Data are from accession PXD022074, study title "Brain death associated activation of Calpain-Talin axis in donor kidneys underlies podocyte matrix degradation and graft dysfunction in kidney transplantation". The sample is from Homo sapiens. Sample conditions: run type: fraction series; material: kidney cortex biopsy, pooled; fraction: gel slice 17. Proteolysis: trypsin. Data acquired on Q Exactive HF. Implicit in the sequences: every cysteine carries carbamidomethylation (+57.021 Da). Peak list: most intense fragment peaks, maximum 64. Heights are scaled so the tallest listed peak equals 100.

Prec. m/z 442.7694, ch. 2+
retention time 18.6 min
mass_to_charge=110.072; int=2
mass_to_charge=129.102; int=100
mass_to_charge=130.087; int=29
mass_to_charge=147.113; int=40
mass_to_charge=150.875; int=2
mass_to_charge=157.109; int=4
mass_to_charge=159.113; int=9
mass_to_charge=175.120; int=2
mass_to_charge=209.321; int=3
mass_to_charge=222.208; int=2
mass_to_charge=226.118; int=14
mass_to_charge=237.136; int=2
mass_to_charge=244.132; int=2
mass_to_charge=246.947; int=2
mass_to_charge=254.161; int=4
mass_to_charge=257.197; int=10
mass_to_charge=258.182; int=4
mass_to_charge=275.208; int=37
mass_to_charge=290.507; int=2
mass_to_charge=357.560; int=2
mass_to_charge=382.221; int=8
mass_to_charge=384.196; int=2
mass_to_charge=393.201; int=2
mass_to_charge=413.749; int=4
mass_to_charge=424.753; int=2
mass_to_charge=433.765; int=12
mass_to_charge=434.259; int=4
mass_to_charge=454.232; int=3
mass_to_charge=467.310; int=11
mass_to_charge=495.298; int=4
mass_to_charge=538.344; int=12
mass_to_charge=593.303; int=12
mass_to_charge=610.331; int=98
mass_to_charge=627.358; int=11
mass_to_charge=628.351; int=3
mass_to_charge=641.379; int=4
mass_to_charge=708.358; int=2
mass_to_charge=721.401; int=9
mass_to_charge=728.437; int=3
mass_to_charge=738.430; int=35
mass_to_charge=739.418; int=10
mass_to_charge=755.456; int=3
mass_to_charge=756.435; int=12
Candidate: RPQIDKK
Confidence: very high, 99%
Mods: none; Calculated monoisotopic mass: 883.5240 Da; Precursor error: +0.3 ppm; Matched intensity: 79%; Bonds covered: 5 of 6; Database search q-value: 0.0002; Species: Homo sapiens; Residues whose order the peaks leave open: I4-D5
Peak labels: y1-H2O (129.102), y1-NH3 (130.087), y1 (147.113), int PQ (226.118), b2-NH3 (237.136), int DK (244.132), b2 (254.161), y2-H2O (257.197), y2-NH3 (258.182), y2 (275.208), b3 (382.221), p-H2O^2 (433.765), p-NH3^2 (434.259), int PQID (454.232), b5-NH3 (593.303), b5 (610.331), b6-NH3 (721.401), y6 (728.437), b6 (738.430)